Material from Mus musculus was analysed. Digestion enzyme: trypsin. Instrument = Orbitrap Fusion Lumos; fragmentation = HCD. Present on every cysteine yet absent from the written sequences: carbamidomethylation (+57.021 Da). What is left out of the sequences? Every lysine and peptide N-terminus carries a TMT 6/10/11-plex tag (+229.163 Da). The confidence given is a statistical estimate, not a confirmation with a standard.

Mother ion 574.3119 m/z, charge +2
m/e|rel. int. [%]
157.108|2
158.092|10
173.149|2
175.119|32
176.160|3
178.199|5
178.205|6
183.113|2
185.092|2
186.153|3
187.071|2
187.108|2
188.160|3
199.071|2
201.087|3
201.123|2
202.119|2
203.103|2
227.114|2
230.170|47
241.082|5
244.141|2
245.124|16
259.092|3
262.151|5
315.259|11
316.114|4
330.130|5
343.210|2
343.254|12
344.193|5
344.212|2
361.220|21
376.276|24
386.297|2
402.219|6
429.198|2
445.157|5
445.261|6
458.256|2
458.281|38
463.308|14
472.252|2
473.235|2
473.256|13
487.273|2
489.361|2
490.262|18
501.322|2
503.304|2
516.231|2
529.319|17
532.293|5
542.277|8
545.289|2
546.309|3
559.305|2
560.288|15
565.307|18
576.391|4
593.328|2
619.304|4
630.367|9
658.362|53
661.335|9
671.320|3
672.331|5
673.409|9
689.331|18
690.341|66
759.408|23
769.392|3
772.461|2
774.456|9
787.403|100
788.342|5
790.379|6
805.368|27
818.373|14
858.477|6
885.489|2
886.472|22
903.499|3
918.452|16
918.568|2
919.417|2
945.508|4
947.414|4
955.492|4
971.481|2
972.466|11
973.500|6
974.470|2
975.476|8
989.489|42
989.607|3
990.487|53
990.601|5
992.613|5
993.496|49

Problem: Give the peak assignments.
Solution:
| m/z | ion |
|---|---|
| 175.12 | y1 |
| 262.15 | y2 |
| 361.22 | y3 |
| 490.26 | y4 |
| 619.30 | y5 |
| 690.34 | y6 |
| 805.37 | y7 |
| 343.25 | b1 |
| 458.28 | b2 |
| 529.32 | b3 |
| 658.36 | b4 |
| 787.40 | b5 |
| 886.47 | b6 |
| 973.50 | b7 |
| 157.11 | y1-H2O |
| 158.09 | y1-NH3 |
| 244.14 | y2-H2O |
| 245.12 | y2-NH3 |
| 343.21 | y3-H2O |
| 344.19 | y3-NH3 |
| 472.25 | y4-H2O |
| 473.24 | y4-NH3 |
| 672.33 | y6-H2O |
| 788.34 | y7-NH3 |
| 769.39 | b5-H2O |
| 955.49 | b7-H2O |
| 315.26 | a1 |
| 501.32 | a3 |
| 630.37 | a4 |
| 759.41 | a5 |
| 858.48 | a6 |
| 945.51 | a7 |
| 565.31 | p-H2O^2+ |
| 187.07 | int. DA |
| 187.11 | int. VS |
| 201.09 | int. AE |
| 241.08 | int. EE-H2O |
| 259.09 | int. EE |
| 316.11 | int. DAE |
| 330.13 | int. AEE |
| 429.20 | int. AEEV |
| 445.16 | int. DAEE |
| 230.17 | cleaved tag |

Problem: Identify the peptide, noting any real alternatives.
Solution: LDAEEVSR 99%

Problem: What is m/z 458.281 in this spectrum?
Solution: That's b2 at m/z 458.281, in other words the first 2 residues (LD), charge 1+.